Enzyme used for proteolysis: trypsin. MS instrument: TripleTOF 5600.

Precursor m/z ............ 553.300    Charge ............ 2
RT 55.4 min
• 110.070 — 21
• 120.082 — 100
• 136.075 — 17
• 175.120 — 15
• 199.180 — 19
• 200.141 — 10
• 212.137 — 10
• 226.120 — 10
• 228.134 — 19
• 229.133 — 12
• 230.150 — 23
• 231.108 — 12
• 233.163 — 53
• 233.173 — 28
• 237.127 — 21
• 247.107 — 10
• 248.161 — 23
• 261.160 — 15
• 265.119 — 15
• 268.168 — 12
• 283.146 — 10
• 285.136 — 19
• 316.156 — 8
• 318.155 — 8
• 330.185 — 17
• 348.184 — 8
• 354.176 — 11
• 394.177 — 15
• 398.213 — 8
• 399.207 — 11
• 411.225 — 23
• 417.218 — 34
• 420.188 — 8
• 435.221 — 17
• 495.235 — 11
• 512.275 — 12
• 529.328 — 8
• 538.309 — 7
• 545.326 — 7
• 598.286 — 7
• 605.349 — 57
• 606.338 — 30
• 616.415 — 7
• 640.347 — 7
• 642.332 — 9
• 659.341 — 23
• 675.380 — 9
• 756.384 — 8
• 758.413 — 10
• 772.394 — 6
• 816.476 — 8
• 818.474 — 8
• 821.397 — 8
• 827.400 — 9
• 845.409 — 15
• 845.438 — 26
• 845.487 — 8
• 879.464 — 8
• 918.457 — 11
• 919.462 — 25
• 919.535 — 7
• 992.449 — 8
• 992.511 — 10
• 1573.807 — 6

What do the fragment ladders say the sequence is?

Precursor m/z 553.300, charge 2+, neutral mass 1104.585 Da.

Starting from water plus a proton (19.018), the y series reads from the C-terminus:
y2 248.161: +229.143 = perhaps K + T (order unknown)
y3 411.225: +163.064 = Y
y4 512.275: +101.050 = T
y5 659.341: +147.066 = F
y6 758.413: +99.072 = V
y7 845.438: +87.025 = S
y8 992.511: +147.073 = F
From the last y ion to the whole peptide (MH+): 113.08 = L/I

What the steps support is LFSVFTY[229.143]; they leave the rest open. L stands for leucine or isoleucine, which have the same mass.

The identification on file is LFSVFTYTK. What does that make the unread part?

229.143: TK, 229.143 by calculation
Total: 1104.586 Da calculated, 1104.585 Da from the precursor.

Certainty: almost certain, 99%
Explained peaks:
120.08,imm F
136.08,imm Y
230.15,y(2)-H2O
233.16,a(2)
248.16,y(2)
261.16,b(2)
330.19,b(3)-H2O
411.23,y(3)
512.28,y(4)
659.34,y(5)
758.41,y(6)
845.44,y(7)
992.51,y(8)